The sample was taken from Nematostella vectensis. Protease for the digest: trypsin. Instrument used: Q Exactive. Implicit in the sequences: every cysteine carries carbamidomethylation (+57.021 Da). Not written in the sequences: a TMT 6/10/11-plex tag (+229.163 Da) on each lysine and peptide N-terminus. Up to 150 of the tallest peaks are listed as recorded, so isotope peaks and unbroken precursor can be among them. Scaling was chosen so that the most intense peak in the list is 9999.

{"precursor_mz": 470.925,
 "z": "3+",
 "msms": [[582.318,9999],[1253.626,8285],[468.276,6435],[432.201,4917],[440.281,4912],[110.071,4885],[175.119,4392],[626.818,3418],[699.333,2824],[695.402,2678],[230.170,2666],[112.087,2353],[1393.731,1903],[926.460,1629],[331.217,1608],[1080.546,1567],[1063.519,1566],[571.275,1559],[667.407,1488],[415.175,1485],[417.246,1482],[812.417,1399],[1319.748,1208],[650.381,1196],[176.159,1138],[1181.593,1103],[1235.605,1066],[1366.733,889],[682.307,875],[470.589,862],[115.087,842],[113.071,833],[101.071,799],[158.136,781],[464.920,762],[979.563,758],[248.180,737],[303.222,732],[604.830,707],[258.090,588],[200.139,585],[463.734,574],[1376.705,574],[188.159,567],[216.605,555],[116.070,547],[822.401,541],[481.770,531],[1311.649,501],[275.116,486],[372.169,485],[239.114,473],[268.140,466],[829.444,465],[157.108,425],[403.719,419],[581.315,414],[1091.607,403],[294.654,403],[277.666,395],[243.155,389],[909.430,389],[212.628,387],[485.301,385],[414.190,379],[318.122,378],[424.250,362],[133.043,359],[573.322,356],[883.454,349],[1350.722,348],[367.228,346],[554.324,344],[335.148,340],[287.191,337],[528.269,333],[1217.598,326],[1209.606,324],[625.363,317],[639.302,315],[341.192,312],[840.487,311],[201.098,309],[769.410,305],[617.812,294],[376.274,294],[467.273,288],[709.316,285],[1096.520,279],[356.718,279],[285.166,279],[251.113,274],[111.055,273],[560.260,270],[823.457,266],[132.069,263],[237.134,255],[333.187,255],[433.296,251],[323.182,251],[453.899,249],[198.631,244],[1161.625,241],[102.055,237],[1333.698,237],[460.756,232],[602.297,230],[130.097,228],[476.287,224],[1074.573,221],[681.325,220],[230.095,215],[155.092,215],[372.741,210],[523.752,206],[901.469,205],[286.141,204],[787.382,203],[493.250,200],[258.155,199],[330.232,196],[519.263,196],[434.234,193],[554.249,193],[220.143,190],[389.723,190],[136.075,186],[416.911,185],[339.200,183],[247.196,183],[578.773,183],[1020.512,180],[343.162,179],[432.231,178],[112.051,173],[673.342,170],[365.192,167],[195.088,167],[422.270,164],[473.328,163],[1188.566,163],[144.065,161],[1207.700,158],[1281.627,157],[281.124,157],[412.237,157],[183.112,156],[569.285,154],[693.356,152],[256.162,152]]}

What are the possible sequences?
#1 THNLQRPCR (prob. 99%)

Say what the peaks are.
101.07: imm. Q; 110.07: imm. H; 112.09: imm. R-NH3; 133.04: imm. C(cam); 157.11: y1-H2O; 175.12: y1; 216.61: y3^2+; 230.10: int PC-CO; 230.17: tag ion; 258.09: int PC; 285.17: int QR; 286.14: y4-NH3^2+; 294.65: y4^2+; 303.22: a1; 318.12: y2-NH3; 331.22: b1; 335.15: y2; 339.20: b4-H2O^2+; 365.19: int HNL; 403.72: b5-NH3^2+; 412.24: b5^2+; 414.19: y3-H2O; 415.18: y3-NH3; 432.20: y3; 440.28: a2; 463.73: y7-NH3^2+; 464.92: p-H2O^3+; 468.28: b2; 481.77: b6-NH3^2+; 493.25: int HNLQ; 554.32: a3; 571.28: y4-NH3; 582.32: b3; 667.41: a4; 695.40: b4; 699.33: y5-NH3; 812.42: y6-NH3; 823.46: b5; 829.44: y6; 926.46: y7-NH3; 979.56: b6; 1063.52: y8-NH3; 1080.55: y8

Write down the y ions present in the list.
y1, y2, y3, y4, y6 and y8.

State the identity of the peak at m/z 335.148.
m/z 335.148 is assigned as y2, that is, the last 2 residues (CR), charge 1+.